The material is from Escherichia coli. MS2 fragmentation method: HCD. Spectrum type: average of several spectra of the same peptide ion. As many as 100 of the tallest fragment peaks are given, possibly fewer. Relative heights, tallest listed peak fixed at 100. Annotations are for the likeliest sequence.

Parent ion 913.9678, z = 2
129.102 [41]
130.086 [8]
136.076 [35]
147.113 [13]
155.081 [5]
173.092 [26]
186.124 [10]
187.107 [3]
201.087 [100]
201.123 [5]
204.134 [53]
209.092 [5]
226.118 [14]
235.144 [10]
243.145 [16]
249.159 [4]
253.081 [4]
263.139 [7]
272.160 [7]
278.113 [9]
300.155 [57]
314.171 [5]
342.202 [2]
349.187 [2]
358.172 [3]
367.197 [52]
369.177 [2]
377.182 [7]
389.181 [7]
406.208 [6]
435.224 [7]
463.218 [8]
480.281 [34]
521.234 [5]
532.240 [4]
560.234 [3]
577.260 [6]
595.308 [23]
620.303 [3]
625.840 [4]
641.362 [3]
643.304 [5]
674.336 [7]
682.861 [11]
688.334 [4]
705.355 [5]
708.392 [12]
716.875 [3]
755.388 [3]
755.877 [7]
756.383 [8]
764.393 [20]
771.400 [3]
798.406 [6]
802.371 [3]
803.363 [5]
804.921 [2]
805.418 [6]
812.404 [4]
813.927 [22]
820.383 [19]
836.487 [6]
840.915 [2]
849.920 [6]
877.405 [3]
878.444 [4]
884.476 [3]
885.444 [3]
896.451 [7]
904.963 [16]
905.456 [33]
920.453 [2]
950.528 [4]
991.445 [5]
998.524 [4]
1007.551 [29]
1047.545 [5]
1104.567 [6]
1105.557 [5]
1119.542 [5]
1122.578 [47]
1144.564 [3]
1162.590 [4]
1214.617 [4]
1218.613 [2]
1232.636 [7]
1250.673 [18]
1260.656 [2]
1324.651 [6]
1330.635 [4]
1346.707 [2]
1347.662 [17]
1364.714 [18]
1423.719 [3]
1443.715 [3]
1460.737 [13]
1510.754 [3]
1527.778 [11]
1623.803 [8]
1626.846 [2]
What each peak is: 147.113 = y1 +K; 204.134 = y2 +G; 367.197 = y3 +Y; 480.281 = y4 +L; 595.308 = y5 +D; 708.392 = y6 +L; 836.487 = y7 +K; 950.528 = y8 +N; 1007.551 = y9 +G; 1122.578 = y10 +D; 1250.673 = y11 +K; 625.840 = y11(2+); 1364.714 = y12 +N; 682.861 = y12(2+); 1527.778 = y13 +Y; 764.393 = y13(2+); 1626.846 = y14 +V; 813.927 = y14(2+); 878.444 = y15(2+) +E; 201.087 = b2 +AE; 300.155 = b3 +V; 463.218 = b4 +Y; 577.260 = b5 +N; 705.355 = b6 +K; 820.383 = b7 +D; 877.405 = b8 +G; 991.445 = b9 +N; 1119.542 = b10 +K; 1232.636 = b11 +L; 1347.662 = b12 +D; 674.336 = b12(2+); 1460.737 = b13 +L; 1623.803 = b14 +Y; 812.404 = b14(2+); 840.915 = b15(2+) +G; 129.102 = y1-H2O; 130.086 = y1-NH3; 186.124 = y2-H2O; 187.107 = y2-NH3; 349.187 = y3-H2O; 1104.567 = y10-H2O; 1105.557 = y10-NH3; 1346.707 = y12-H2O; 1510.754 = y13-NH3; 755.388 = y13-H2O(2+); 755.877 = y13-NH3(2+); 804.921 = y14-H2O(2+); 805.418 = y14-NH3(2+); 560.234 = b5-NH3; 688.334 = b6-NH3; 802.371 = b7-H2O; 803.363 = b7-NH3; 1214.617 = b11-H2O; 1330.635 = b12-NH3; 1443.715 = b13-NH3; 173.092 = a2; 272.160 = a3; 435.224 = a4; 904.963 = prec-H2O(2+); 905.456 = prec-NH3(2+); 235.144 = int. VY-CO; 243.145 = int. NK; 263.139 = int. VY; 278.113 = int. YN; 342.202 = int. LDL; 358.172 = int. NKD; 377.182 = int. VYN; 406.208 = int. YNK; 521.234 = int. YNKD; 136.076 = immonium Y; 756.383 = y13-NH3(2+) M+1
Proposed sequence: AEVYNKDGNKLDLYGK
How sure: almost certain
Modified residues: none | Chemical formula: C81H127N21O27 | Intensity explained: 88% | Cleavages seen: 15 of 15